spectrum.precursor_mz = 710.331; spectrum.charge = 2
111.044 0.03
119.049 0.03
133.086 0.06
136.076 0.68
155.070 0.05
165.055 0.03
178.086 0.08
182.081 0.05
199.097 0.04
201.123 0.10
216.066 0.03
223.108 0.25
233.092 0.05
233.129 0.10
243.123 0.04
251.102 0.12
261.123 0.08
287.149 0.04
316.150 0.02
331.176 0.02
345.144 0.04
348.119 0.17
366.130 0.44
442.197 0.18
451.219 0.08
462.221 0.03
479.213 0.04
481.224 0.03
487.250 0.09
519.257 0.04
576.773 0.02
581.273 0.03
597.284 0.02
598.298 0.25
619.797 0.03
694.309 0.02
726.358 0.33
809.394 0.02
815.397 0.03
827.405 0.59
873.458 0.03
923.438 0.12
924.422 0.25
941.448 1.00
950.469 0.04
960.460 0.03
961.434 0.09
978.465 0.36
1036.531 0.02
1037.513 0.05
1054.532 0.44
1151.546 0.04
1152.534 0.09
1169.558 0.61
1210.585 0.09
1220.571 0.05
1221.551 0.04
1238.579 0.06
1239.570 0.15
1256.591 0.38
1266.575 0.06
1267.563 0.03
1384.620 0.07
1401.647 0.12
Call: YSDLNTQRPYY (99%)
Mods: none | Molecular formula: C64H90N16O21 | Monoisotopic mass: 1418.6466 Da | Bonds covered: 10 of 10 | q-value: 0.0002 | Protein: TYRO protein tyrosine kinase-binding protein (TYROBP, O43914) | Protein's organism: Homo sapiens | Order not shown by the fragments: none
Peaks accounted for:
m/z 182.081: y1
m/z 345.144: y2
m/z 442.197: y3
m/z 598.298: y4
m/z 726.358: y5
m/z 827.405: y6
m/z 941.448: y7
m/z 1054.532: y8
m/z 1169.558: y9
m/z 1256.591: y10
m/z 251.102: b2
m/z 366.130: b3
m/z 479.213: b4
m/z 694.309: b6
m/z 978.465: b8
m/z 1238.579: b10
m/z 619.797: b10(2+)
m/z 581.273: y4-17
m/z 809.394: y6-18
m/z 923.438: y7-18
m/z 924.422: y7-17
m/z 462.221: y7-18(2+)
m/z 1036.531: y8-18
m/z 1037.513: y8-17
m/z 519.257: y8-17(2+)
m/z 1151.546: y9-18
m/z 1152.534: y9-17
m/z 576.773: y9-17(2+)
m/z 1239.570: y10-17
m/z 233.092: b2-18
m/z 348.119: b3-18
m/z 960.460: b8-18
m/z 961.434: b8-17
m/z 481.224: b8-17(2+)
m/z 1220.571: b10-18
m/z 1221.551: b10-17
m/z 223.108: a2
m/z 451.219: a4
m/z 950.469: a8
m/z 1210.585: a10
m/z 233.129: internal PY-28
m/z 261.123: internal PY
m/z 316.150: internal SDL
m/z 136.076: imm Y

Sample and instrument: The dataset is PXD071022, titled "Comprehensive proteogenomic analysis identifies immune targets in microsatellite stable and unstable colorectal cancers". The sample was prepared from Homo sapiens. HLA class I immunopeptidomics of primary colorectal tumours was combined with matched RNA-seq. The aim was to find tumour-associated and aberrantly expressed tumour-specific antigens, and to test whether microsatellite-stable tumours are antigen poor compared with microsatellite-unstable ones. Each tumour gave one immunoprecipitation, injected twice. The sample: material: primary tumor tissue (large intestine); clinical group: mucinous adenocarcinoma; extract: HLA class I peptides (W6/32 immunoprecipitation). No digest: the peptides were measured without adding a protease. Note that the instrument was Orbitrap Ascend.